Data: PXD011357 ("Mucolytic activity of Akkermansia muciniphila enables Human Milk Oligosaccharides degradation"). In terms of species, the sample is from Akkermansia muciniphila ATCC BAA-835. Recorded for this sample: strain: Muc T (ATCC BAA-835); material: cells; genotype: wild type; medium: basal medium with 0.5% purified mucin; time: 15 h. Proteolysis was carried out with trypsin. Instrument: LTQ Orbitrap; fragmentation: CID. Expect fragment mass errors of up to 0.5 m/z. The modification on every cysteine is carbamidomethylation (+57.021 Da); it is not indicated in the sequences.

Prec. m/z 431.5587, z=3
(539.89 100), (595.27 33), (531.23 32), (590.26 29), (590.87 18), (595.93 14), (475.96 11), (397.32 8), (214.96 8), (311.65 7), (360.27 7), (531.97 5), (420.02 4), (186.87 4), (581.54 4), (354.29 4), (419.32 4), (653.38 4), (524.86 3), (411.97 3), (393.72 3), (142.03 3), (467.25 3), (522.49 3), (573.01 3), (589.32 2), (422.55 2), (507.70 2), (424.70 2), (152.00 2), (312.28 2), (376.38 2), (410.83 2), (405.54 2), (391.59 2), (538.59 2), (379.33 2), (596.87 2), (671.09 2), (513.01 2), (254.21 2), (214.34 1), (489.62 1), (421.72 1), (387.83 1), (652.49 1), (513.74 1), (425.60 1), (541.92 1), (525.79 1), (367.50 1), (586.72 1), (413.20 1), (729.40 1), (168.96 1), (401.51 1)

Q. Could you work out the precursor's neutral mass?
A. Computed: 1291.654 Da. Method: (m/z − 1.00728) × 3.

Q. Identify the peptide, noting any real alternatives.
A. LTQQAEDKFGR, probability 0.99

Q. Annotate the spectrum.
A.
411.97: y7^2
475.96: y8^2
539.89: y9^2
590.26: y10^2
393.72: b7^2
531.23: b9^2
653.38: b6-H2O

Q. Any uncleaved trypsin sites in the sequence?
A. 1, after K8.

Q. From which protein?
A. Tetratricopeptide TPR_2 repeat protein (Amuc_1943, B2UNP0), residues 72 to 82.

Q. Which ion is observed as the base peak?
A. The peak at m/z 539.89 comes from y9^2, that is, the last 9 residues (QQAEDKFGR), charge 2+.